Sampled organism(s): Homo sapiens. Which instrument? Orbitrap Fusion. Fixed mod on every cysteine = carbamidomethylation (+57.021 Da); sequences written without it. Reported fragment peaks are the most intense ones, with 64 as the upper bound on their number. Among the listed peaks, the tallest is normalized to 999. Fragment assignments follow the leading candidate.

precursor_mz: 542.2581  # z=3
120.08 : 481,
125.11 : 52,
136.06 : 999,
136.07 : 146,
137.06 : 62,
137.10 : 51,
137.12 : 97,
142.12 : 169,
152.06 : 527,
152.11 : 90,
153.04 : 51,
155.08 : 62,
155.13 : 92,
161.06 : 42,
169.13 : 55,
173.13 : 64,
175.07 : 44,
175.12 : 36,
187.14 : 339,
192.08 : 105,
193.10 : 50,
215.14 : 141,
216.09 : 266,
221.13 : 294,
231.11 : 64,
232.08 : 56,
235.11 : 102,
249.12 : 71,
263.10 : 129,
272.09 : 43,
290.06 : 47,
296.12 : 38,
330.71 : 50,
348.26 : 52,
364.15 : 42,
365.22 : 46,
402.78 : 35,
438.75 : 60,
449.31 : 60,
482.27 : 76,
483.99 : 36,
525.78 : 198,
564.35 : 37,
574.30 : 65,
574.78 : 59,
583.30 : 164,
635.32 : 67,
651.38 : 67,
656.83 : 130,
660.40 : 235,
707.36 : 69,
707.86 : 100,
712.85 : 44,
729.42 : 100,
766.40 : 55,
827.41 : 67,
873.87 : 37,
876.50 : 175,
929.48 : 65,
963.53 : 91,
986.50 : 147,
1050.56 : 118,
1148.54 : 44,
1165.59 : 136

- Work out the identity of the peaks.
  120.08 is Imm-F | 187.14 is a2 | 660.40 is y6 | 525.78 is y10-98(2+) | 876.50 is y8-98 | 583.30 is y11-98(2+) | 215.14 is b2 | 1165.59 is y11-98 | 656.83 is y12-98(2+) | 1050.56 is y10-98 | 707.86 is y13-98(2+) isotope | 729.42 is y7-98 | 137.12 is y1-18 | 155.13 is y1 | 963.53 is y9-98 | 482.27 is y9-98(2+) | 707.36 is y13-98(2+) | 827.41 is y7 | 438.75 is y8-98(2+) | 449.31 is y4 | 574.78 is y10(2+) | 348.26 is y3 | 330.71 is y6(2+) | 365.22 is y7-98(2+) | 1148.54 is y10 | 364.15 is int. TFD

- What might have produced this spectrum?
  LTFDSSFS(ph)PNTGK(+8)K(+8) (confident)

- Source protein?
  Non-selective voltage-gated ion channel VDAC1 (VDAC1, P21796), residues 97 to 110.

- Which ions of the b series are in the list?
  b2.